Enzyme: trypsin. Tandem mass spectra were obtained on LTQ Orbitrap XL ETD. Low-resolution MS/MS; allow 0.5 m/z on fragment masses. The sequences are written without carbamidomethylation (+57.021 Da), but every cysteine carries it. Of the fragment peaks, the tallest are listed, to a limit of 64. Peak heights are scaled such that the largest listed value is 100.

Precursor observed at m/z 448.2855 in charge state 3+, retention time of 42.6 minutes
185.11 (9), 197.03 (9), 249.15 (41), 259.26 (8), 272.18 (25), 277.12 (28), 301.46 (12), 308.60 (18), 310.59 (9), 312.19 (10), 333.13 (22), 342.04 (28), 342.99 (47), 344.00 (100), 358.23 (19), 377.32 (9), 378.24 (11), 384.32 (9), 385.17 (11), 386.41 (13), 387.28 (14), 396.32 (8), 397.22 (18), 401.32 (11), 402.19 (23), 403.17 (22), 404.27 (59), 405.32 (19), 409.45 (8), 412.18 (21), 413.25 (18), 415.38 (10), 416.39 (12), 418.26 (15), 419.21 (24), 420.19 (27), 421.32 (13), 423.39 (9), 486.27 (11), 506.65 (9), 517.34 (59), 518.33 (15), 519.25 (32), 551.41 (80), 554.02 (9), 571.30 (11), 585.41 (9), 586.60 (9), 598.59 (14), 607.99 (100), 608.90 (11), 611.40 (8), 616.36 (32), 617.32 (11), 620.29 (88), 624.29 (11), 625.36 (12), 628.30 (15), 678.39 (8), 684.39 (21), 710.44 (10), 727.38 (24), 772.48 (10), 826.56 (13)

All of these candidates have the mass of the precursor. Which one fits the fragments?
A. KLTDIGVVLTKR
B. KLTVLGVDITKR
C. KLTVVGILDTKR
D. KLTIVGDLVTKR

Answer: A

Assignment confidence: very strong, 99%
Matched peaks:
mz,ion
358.23,y6++
404.27,y3+
405.32,y3+ isotope
517.34,y4+
518.33,y4+ isotope
551.41,y10++
571.30,b5+
607.99,y11++
616.36,y5+
617.32,y5+ isotope
628.30,b6+
727.38,b7+
772.48,y7+